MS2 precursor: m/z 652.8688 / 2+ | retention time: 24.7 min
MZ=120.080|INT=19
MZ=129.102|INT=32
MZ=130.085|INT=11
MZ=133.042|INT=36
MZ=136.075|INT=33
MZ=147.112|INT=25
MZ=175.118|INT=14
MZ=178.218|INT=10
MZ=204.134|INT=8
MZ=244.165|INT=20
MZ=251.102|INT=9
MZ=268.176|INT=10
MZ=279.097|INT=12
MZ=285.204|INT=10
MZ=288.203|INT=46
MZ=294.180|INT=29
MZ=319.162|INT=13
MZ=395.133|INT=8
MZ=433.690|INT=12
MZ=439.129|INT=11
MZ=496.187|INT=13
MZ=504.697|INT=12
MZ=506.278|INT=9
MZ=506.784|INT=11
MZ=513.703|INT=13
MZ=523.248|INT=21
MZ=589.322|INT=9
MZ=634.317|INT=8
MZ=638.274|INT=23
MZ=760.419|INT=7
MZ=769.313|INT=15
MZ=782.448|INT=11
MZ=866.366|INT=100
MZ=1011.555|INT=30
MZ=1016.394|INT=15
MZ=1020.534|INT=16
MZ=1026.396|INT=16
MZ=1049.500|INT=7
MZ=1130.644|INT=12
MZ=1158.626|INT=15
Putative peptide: KRPETVATQFK [highly likely, 90%]
Calculated monoisotopic mass: 1303.7248 Da
Mass error: -1.4 ppm
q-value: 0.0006
Species: Homo sapiens
Order taken from the database: K1-R2, P3-A7, T8-Q9
Ions assigned:
mz,ion
147.112,y1+ +K
294.180,y2+ +F
1020.534,y9+
285.204,b2+ +KR
782.448,b7+
1011.555,b9+ +TQ
506.278,b9++
1158.626,b10+ +F
129.102,y1-H2O+
130.085,y1-NH3+
268.176,b2-NH3+
120.080,immonium F
506.784,b9++ M+1
Further peaks fit a co-eluting peptide: YDC(+57.02)PMDSSSSR (2+), giving y1+ 175.118, b2+ 279.097, b3+ 439.129, y5+ 523.248, y6+ 638.274, y7+ 769.313, y8+ 866.366, y9+ 1026.396

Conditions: Derived from Homo sapiens. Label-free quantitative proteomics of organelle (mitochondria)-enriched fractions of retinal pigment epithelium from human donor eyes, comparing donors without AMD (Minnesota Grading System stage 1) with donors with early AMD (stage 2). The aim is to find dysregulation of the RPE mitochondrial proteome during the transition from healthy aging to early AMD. Sample details: material: retinal pigment epithelium, organelle-enriched fraction; clinical group: early AMD (Minnesota Grading System stage 2). The digesting enzyme was trypsin. Analysis was carried out on Orbitrap Fusion Lumos.